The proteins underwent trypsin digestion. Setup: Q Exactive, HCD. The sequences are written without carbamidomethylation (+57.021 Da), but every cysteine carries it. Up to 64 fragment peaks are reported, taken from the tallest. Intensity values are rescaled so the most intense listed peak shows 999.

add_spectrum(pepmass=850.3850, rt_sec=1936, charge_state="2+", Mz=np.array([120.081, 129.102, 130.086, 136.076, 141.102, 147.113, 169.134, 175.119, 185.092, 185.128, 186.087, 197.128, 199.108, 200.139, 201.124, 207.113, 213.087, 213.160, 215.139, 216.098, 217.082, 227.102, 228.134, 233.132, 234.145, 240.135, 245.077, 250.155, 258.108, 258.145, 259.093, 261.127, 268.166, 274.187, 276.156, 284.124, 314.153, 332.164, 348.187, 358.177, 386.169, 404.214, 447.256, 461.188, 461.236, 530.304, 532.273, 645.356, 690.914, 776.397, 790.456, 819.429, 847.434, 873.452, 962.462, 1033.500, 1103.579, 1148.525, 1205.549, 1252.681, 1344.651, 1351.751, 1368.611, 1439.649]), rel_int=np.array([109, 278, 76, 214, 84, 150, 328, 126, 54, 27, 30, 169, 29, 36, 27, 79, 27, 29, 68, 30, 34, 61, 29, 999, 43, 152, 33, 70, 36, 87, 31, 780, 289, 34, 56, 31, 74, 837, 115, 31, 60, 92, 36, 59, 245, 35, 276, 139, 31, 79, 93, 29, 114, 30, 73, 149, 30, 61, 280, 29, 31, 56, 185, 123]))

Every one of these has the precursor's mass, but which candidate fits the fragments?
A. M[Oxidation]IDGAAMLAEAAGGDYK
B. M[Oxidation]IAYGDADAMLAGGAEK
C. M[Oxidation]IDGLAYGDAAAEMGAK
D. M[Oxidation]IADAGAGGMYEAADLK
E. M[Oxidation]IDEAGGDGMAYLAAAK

It's B: M[Oxidation]IAYGDADAMLAGGAEK.

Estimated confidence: 0.99
Fragment assignments:
- y1-H2O, 129.102
- y1-NH3, 130.086
- immonium Y, 136.076
- y1, 147.113
- internal IA, 185.128
- internal AGG, 186.087
- b2-CH4SO, 197.128
- a2, 233.132
- internal ADA, 258.108
- y2-H2O, 258.145
- b2, 261.127
- b3-CH4SO, 268.166
- y2, 276.156
- b3-H2O, 314.153
- b3, 332.164
- y4, 404.214
- y5, 461.236
- y6, 532.273
- y7, 645.356
- y8, 776.397
- y9, 847.434
- y10, 962.462
- y11, 1033.500
- y12, 1148.525
- y13, 1205.549
- y14, 1368.611
- y15, 1439.649